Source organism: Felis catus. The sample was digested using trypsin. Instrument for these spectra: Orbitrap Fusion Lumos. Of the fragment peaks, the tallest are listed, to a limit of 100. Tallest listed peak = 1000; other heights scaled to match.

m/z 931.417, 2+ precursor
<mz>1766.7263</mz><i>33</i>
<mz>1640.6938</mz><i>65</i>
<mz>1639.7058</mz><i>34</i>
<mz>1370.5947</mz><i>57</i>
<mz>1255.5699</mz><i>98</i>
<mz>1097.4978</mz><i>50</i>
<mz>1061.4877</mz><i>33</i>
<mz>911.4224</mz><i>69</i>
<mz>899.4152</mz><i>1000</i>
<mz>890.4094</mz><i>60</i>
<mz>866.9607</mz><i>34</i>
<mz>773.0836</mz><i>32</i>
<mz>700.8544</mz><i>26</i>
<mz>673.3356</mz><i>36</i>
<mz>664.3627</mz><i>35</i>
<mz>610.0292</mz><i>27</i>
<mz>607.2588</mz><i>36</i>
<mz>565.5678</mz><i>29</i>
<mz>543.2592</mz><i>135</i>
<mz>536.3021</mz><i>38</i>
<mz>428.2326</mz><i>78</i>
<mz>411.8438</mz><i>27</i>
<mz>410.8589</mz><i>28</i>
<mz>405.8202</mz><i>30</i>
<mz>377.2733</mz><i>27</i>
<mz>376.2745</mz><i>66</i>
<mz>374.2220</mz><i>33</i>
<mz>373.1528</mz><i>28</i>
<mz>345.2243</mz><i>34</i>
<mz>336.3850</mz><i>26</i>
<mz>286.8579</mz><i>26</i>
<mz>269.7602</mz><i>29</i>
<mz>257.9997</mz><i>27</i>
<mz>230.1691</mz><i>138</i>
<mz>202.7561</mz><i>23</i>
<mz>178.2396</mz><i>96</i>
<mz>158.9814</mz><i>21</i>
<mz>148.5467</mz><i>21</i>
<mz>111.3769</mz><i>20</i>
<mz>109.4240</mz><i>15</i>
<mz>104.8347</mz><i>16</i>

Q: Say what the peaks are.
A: 230.17 is cleaved tag, 376.27 is y1, 377.27 is y1 isotope, 428.23 is b2-CH4SO, 536.30 is y2, 543.26 is b3-CH4SO, 607.26 is b3, 664.36 is y3, 899.42 is parent-CH4SO 2+, 911.42 is y5, 1097.50 is y6, 1255.57 is y8, 1370.59 is y9

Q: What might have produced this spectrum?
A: [+229.1629]-M[+15.9949]DDGTWSC[+57.0215]QC[+57.0215]K[+229.1629]
How sure: 0.99

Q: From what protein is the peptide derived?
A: Uromodulin (UMOD, A0ABI7Z939), residues 309 to 319.

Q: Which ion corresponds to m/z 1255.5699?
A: Identity of m/z 1255.5699: y8 - the last 8 residues (GTWSCQCK), charge 1+.

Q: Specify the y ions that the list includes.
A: y1, y2, y3, y5, y6, y8 and y9.

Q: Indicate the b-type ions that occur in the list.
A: b3.